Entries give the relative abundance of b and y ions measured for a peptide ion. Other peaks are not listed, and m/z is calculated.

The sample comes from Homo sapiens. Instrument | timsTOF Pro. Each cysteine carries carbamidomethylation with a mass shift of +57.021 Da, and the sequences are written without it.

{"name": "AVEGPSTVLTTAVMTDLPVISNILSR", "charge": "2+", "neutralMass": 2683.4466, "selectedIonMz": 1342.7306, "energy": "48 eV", "mzs": [375.2350,642.3093,689.3940,741.3777,854.4618,955.5095,998.5993,1056.5571,1226.6627,1226.7103,1357.7031,1458.7985], "intensities": [75,100,39,65,40,45,17,39,51,44,43,26], "ion": ["y3","b7","y6","b8","b9","b10","y9","b11","b13","y11","b14","y13"]}

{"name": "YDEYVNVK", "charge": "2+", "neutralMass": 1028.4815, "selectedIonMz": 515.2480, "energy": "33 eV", "mzs": [246.1812,360.2242,408.1401,459.2926,622.3559,751.3985,866.4254], "intensities": [60,100,50,80,60,52,48], "ion": ["y2","y3","b3","y4","y5","y6","y7"]}

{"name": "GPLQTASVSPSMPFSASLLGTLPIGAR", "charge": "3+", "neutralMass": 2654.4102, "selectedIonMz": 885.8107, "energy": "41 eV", "mzs": [396.2242,416.2616,513.3143,626.3984,655.3409,727.4461,754.4094,784.4676,841.4414,897.5516,1010.6357,1025.5262,1097.6677,1156.5667,1168.7048], "intensities": [48,72,71,61,41,65,72,100,7,80,43,74,21,32,73], "ion": ["b4","y4","y5","y6","b7","y7","b8","y8","b9","y9","y10","b11","y11","b12","y12"]}

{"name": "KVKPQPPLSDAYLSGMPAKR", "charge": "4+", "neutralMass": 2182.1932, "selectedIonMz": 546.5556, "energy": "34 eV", "mzs": [471.3038,547.2948,581.3770,602.3443,659.3657,746.3978,859.4818,1022.5452], "intensities": [77,68,100,49,40,54,28,54], "ion": ["y4","y10 2+","b5","y5","y6","y7","y8","y9"]}

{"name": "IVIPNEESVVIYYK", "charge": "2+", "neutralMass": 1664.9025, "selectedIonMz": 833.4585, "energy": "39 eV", "mzs": [213.1598,310.1761,326.2438,473.2395,586.3235,685.3920,795.4247,871.4924,981.5251,1129.5775,1243.6205,1340.6732,1453.7573], "intensities": [82,100,26,53,46,5,12,28,28,40,49,25,6], "ion": ["b2","y2","b3","y3","y4","y5","b7","y7","b9","y9","y10","y11","y12"]}

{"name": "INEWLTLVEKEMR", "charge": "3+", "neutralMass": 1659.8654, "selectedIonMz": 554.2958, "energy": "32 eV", "mzs": [306.1594,503.2735,559.8156,563.2970,652.8552,692.3396,717.3765,791.4080,904.4921,1005.5397,1118.6238], "intensities": [64,100,86,49,74,42,55,45,44,21,34], "ion": ["y2","y8 2+","y9 2+","y4","y10 2+","y5","y11 2+","y6","y7","y8","y9"]}

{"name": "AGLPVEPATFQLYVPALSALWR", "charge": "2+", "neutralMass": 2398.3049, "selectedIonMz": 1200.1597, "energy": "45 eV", "mzs": [567.3137,632.3515,735.4036,913.5254,983.5197,1288.7412], "intensities": [33,31,100,39,16,39], "ion": ["b6","y5","b8","y8","b10","y11"]}

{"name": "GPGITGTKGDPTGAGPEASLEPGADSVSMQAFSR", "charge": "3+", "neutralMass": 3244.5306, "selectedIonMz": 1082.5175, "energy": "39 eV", "mzs": [426.2347,584.3038,608.3151,676.8168,747.3652,925.4560,947.4631,989.9624,1012.4880,1082.5024,1082.5476,1198.5521], "intensities": [70,40,70,70,100,7,77,7,35,66,63,54], "ion": ["b5","b7","y5","y13 2+","b17 2+","y8","b21 2+","y19 2+","y9","y22 2+","b12","y11"]}

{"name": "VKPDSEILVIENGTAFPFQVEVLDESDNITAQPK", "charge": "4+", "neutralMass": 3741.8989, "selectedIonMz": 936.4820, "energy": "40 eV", "mzs": [544.3090,612.3477,882.4931,886.4629,981.5615,1093.0806,1094.6456,1217.5645], "intensities": [48,100,55,73,20,100,41,86], "ion": ["y5","b11 2+","b8","y8","b9","b20 2+","b10","y11"]}

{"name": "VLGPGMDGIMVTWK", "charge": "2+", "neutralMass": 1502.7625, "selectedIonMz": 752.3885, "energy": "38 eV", "mzs": [333.1921,367.2340,434.2398,533.3082,555.2960,664.3487,670.3229,777.4327,834.4542,949.4811,971.4689,1080.5216,1137.5431,1234.5958,1291.6173], "intensities": [72,100,49,43,67,57,18,67,28,66,34,48,45,22,71], "ion": ["y2","b4","y3","y4","b6","y5","b7","y6","y7","y8","b10","y9","y10","y11","y12"]}

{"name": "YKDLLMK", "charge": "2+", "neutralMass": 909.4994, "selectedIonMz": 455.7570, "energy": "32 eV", "mzs": [278.1533,407.1925,520.2766,619.3484,633.3607,747.4433], "intensities": [32,53,86,100,100,36], "ion": ["y2","b3","b4","y5","b5","y6"]}

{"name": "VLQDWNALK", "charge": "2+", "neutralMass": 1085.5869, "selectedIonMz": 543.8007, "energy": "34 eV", "mzs": [260.1969,331.2340,445.2769,456.2453,631.3562,746.3832,874.4418,987.5258], "intensities": [38,29,43,52,69,100,65,27], "ion": ["y2","y3","y4","b4","y5","y6","y7","y8"]}

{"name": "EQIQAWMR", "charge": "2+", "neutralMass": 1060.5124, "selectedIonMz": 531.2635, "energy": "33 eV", "mzs": [492.2387,563.2759,691.3345,804.4185,932.4771], "intensities": [14,30,45,100,43], "ion": ["y3","y4","y5","y6","y7"]}